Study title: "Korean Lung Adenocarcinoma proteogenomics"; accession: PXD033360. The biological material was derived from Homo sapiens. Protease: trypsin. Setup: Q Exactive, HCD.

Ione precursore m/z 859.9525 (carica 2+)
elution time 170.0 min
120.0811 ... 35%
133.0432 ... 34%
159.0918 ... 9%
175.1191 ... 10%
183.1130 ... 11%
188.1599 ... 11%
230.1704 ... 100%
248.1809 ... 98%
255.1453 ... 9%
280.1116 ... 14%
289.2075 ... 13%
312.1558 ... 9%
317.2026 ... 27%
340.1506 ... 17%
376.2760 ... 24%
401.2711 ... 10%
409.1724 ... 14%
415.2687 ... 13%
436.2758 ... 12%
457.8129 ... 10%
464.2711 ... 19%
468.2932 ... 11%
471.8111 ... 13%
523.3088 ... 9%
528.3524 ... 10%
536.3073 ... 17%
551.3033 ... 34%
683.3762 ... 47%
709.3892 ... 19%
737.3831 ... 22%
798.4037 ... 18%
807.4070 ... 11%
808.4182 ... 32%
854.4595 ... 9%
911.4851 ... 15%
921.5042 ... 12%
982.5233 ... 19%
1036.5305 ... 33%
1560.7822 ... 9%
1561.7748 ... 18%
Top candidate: [TMT6plex]-SFSWALDFC[Carbamidomethyl]K[TMT6plex]
Match probability: 99%
PTMs: a TMT 6/10/11-plex tag on the N-terminus, carbamidomethylation on C9 and a TMT 6/10/11-plex tag on K10 | Monoisotopic mass: 1717.8904 Da | Precursor error: +0.1 ppm | Bonds covered: 9 of 9 | Species: Homo sapiens
Peak annotations: F immonium 120.0811 | C(cam) immonium 133.0432 | W immonium 159.0918 | intact tag 230.1704 | a1 289.2075 | b1 317.2026 | y1 376.2760 | a2 436.2758 | b2 464.2711 | a3 523.3088 | y2 536.3073 | b3 551.3033 | y3 683.3762 | a4 709.3892 | b4 737.3831 | y4 798.4037 | b5 808.4182 | y5 911.4851 | b6 921.5042 | y6 982.5233 | b7 1036.5305